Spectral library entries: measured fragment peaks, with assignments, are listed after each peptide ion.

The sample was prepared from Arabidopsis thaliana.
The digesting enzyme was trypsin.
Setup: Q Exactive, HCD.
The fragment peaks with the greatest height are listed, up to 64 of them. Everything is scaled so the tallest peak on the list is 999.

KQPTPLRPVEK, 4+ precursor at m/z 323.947
120.081	41	?
129.102	552	y1-H2O
130.086	247	y1-NH3
136.076	54	?
143.081	66	?
146.586	52	?
147.112	278	y1
171.113	143	?
173.128	999	?
173.145	42	?
175.118	70	?
183.149	82	?
185.128	46	?
195.111	52	?
196.618	427	?
199.180	54	?
201.123	256	?
205.130	173	?
209.092	61	?
210.601	40	?
214.137	78	?
218.149	52	?
219.621	77	b4-NH3 2+
222.124	59	?
226.118	67	?
228.133	48	b4 2+
239.150	91	b2-H2O
240.134	229	b2-NH3
244.130	57	?
244.165	35	?
257.160	74	b2
258.144	154	y2-H2O
261.155	217	?
263.149	40	?
264.135	58	?
268.190	63	?
276.157	39	y2
278.186	47	?
280.511	35	?
315.189	35	?
332.193	207	?
337.188	39	b3-NH3
346.709	39	?
354.212	76	b3
367.245	67	int PLR
371.234	153	y6 2+
411.254	46	b7 2+
419.241	91	?
419.760	586	y7 2+
445.276	609	?
472.276	58	y4
488.250	48	?
506.258	47	?
532.286	88	?
535.371	70	?
547.308	79	?
563.360	121	?
577.298	42	?
595.350	57	?
628.375	53	y5
664.412	89	?
692.405	193	int PLRPVE
710.419	42	?
741.460	81	y6
Confidence: very strong

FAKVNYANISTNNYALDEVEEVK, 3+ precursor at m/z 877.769
120.081	270	immonium F
129.102	491	y1-H2O
130.065	188	?
130.086	117	y1-NH3
136.075	521	immonium Y
147.113	256	y1
175.118	182	?
186.087	182	int AN
200.138	159	int AK
216.098	106	int TN
235.106	109	int YA
246.181	177	y2
250.118	125	int NY-CO
278.113	106	int NY
349.150	128	int NYA
358.160	105	int LDE
375.221	106	y3
446.277	181	b4
454.732	123	b8 2+
504.269	197	y4
521.270	113	?
562.235	109	?
603.334	220	y5
614.230	129	?
638.826	116	?
657.308	370	?
667.322	434	?
670.832	201	?
671.320	139	?
685.296	151	?
723.379	167	b6
730.320	105	?
732.377	191	y6
780.399	146	?
794.413	186	b7
805.875	128	y14 2+
814.385	268	?
847.402	625	y7
848.392	260	?
857.403	109	?
860.398	109	?
868.879	206	?
869.389	292	?
891.432	103	b8-NH3
898.396	156	?
908.460	396	b8
960.490	767	y8
962.382	221	?
963.410	117	?
993.503	118	?
1009.585	134	?
1021.545	273	b9
1026.471	146	?
1027.495	114	y18-H2O 2+
1031.524	999	y9
1033.511	126	?
1090.467	148	?
1194.586	302	y10
1200.594	146	?
1308.619	158	y11
1315.619	214	?
1422.664	127	y12
1523.702	122	y13
1610.720	118	?
Confidence: very strong

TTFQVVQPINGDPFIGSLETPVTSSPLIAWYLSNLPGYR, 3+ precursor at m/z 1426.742
169.133	40	int PV-CO
175.119	114	y1
183.150	33	int PI-CO
197.129	37	int PV
211.144	55	int PI
228.134	40	int QV
276.134	98	int FQ
298.176	90	int TPV
332.161	37	b3-H2O
367.197	47	?
375.202	47	int FQV
377.180	45	int TFQ
395.203	42	y3
395.265	35	int PLIA
454.229	57	?
460.217	37	b4-H2O
472.239	33	int PVTSS
475.227	31	y4-NH3
476.248	54	int TFQV
478.228	121	b4
492.256	999	y4
497.235	68	int PINGD
498.222	42	?
541.276	48	?
542.262	51	?
549.301	44	a5
559.286	107	b5-H2O
560.279	61	?
577.297	272	b5
605.340	174	y5
640.344	51	?
641.337	36	?
658.357	107	b6-H2O
676.366	215	b6
719.384	99	y6
744.398	54	?
768.395	35	?
769.394	39	?
786.414	94	b7-H2O
804.424	215	b7
806.415	282	y7
827.427	34	?
845.440	40	?
854.438	45	?
855.431	54	?
866.503	36	?
919.496	181	y8
1014.562	72	b9
1067.562	54	y19 2+
1082.561	265	y9
1240.637	34	?
1241.606	45	?
1268.642	240	y10
1300.636	31	?
1324.651	35	?
1339.678	334	y11
1342.664	71	?
1452.754	83	y12
1662.895	268	y14
1749.942	94	y15
1836.976	76	y16
1837.956	66	?
1938.012	62	y17
2134.134	128	y19
Confidence: very strong

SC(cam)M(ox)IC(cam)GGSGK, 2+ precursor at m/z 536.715
129.102	95	y1-H2O
130.086	43	y1-NH3
131.082	50	?
131.118	46	?
147.112	47	y1
149.045	121	?
167.056	193	?
169.061	34	?
175.119	130	?
186.087	81	?
204.134	71	y2
213.032	127	?
220.075	92	a2
223.063	49	?
233.131	54	?
239.094	75	?
242.149	72	?
248.070	354	b2
261.126	34	?
262.087	33	?
272.174	34	?
281.050	134	?
291.165	65	y3
299.061	999	?
303.111	58	?
308.072	40	?
310.143	71	?
344.975	94	?
348.187	48	y4
359.028	136	?
381.184	52	?
391.131	36	?
395.104	152	b3
400.230	58	?
405.209	267	y5
415.036	323	?
421.166	35	?
455.272	76	?
459.215	40	?
461.207	34	?
488.236	85	?
493.198	100	y9 2+
497.284	450	?
503.109	36	?
504.713	149	parent-CH4SO 2+
508.192	37	b4
518.765	43	?
519.250	49	?
527.274	46	?
547.232	34	y6-H2O
548.220	35	?
553.988	39	?
555.288	74	?
565.240	500	y6
616.286	131	?
626.331	37	?
678.323	405	y7
740.367	102	?
761.361	335	y8-CH4SO
812.379	64	?
813.387	88	?
823.410	53	?
825.358	356	y8
887.406	54	?
Confidence: very strong

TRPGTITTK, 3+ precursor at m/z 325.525
129.102	381	y1-H2O
130.086	280	y1-NH3
141.102	41	?
147.113	460	y1
155.081	58	int PG
157.097	43	?
169.097	49	?
172.108	51	?
173.128	35	?
175.105	100	?
175.119	74	?
183.101	45	?
187.144	67	int TI-CO
197.128	52	int TI-H2O
199.108	34	?
203.103	85	int TT
210.123	45	?
212.103	79	?
215.138	36	int TI
223.120	64	?
228.134	68	?
230.150	86	y2-H2O
232.140	34	?
234.140	168	?
238.118	39	?
241.129	394	b2-NH3
243.145	44	?
244.658	42	?
248.161	316	y2
255.144	71	?
256.133	44	?
257.143	41	b5 2+
258.156	207	b2
272.171	169	?
276.684	112	?
277.655	113	?
287.173	61	?
290.682	275	?
299.686	42	?
305.179	42	?
317.668	33	?
331.197	41	y3-H2O
342.997	47	?
346.184	40	?
349.208	692	y3
358.211	55	?
384.233	37	a4
412.230	259	b4
437.257	41	y8 2+
441.258	52	?
444.281	34	y4-H2O
462.292	133	y4
469.243	117	?
483.270	54	?
485.283	179	a5
486.280	35	?
495.267	346	b5-H2O
511.262	78	?
513.278	521	b5
537.272	69	?
554.304	999	?
608.351	34	b6-H2O
620.365	51	y6
626.360	41	b6
Confidence: very strong